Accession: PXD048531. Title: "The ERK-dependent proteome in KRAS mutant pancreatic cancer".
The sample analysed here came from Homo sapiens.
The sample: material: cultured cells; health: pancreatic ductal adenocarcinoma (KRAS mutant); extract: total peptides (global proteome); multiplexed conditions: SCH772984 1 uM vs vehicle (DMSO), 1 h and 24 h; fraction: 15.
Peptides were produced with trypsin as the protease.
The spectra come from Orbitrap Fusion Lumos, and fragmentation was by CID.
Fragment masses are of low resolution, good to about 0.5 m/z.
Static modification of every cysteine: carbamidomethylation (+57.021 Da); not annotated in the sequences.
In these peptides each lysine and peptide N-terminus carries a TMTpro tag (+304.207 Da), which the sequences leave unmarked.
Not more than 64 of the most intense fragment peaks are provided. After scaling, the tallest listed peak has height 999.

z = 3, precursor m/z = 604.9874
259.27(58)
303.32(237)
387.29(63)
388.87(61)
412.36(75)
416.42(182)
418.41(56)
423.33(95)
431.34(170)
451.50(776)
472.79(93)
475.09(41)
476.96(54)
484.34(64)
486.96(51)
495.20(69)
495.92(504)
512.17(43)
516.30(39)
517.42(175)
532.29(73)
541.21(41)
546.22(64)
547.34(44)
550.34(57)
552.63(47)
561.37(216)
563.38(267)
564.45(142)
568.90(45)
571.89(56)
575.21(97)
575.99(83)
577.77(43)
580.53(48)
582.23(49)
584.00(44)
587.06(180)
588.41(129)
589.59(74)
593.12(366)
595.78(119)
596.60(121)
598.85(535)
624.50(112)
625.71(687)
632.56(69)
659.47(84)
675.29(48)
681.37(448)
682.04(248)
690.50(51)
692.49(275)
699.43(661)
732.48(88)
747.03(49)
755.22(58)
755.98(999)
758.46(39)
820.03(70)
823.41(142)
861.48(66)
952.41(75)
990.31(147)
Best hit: LVSQEEMEFIQR
ID confidence: confident
Mods: only the fixed ones
Theoretical neutral mass: 1811.9412 Da
Bonds covered: 10 of 11
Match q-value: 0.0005
Protein match: Alpha-ketoglutarate dehydrogenase component 4 (KGD4, P82909)
Residues: 88-99
Observed mass: 1811.940 Da
Peaks accounted for: [(755.98, "b10++"), (625.71, "b8++"), (699.43, "b9++"), (495.92, "b6++"), (692.49, "y5"), (563.38, "y4"), (303.32, "y2"), (561.37, "b7++"), (416.42, "y3"), (517.42, "b2"), (431.34, "b5++"), (823.41, "y6"), (732.48, "b4"), (952.41, "y7"), (412.36, "y6++"), (820.03, "b11++"), (861.48, "b5"), (418.41, "b1"), (476.96, "y7++"), (541.21, "y8++")]